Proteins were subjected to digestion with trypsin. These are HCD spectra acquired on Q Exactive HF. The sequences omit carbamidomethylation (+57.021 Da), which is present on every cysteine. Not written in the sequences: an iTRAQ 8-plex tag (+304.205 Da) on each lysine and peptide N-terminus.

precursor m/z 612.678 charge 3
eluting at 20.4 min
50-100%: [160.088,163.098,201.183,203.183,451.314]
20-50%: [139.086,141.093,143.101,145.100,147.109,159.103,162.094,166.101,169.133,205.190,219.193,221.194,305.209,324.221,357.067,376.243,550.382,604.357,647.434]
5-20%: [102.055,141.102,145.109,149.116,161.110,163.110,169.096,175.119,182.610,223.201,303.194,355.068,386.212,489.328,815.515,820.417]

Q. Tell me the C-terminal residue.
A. K, that is, lysine.

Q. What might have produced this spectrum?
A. AIDSENSPAPVK
Probability: 99%

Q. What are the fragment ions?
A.
E immonium: 102.055
intact tag: 305.209
y3 2+: 324.221
b1: 376.243
y1: 451.314
b2: 489.328
y2: 550.382
b3: 604.357
y3: 647.434
y5: 815.515
b5: 820.417